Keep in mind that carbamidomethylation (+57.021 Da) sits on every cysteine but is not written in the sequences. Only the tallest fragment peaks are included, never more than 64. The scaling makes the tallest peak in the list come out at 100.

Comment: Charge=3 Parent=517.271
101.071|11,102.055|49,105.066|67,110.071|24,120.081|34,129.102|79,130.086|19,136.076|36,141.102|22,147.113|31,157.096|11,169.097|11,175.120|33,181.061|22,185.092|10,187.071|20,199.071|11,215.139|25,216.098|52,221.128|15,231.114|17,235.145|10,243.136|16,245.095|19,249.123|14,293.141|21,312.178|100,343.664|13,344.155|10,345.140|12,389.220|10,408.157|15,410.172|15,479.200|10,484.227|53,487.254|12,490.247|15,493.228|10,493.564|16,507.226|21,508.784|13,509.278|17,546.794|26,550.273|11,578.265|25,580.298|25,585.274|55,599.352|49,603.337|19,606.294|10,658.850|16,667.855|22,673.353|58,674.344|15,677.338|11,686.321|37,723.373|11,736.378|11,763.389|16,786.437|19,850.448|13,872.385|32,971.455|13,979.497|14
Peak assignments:
147.11: y1
389.22: y3
599.35: y5
850.45: y7
979.50: y8
490.25: y8²⁺
546.79: y9²⁺
603.34: y10²⁺
667.86: y11²⁺
216.10: b2
345.14: b3
129.10: y1-H2O
130.09: y1-NH3
243.14: y4-NH3²⁺
658.85: y11-H2O²⁺
723.37: y12-NH3²⁺
199.07: b2-NH3
101.07: imm. Q
102.06: imm. E
110.07: imm. H
Best candidate: SQELLENHPLNQK - 99%
Explained intensity: 33% | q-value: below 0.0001 | Neutral mass: 1548.791 Da | Residues the ladder does not order: S1-Q2, N7-H8, P9-L10, N11-Q12
Probable co-eluting peptide: APM[Oxidation]YVVGETTGDHR (3+, m/z 516.91): b2 169.10, y1 175.12, y2 312.18, b4 479.20, y4 484.23, b5 578.27, y5 585.27, y6 686.32, y8 872.39, y9 971.46

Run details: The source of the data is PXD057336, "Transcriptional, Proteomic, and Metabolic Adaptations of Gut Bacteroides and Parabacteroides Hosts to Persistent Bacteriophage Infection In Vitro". The proteins had been digested by trypsin. Instrument used: Orbitrap Exploris 480. Fragmentation used: HCD.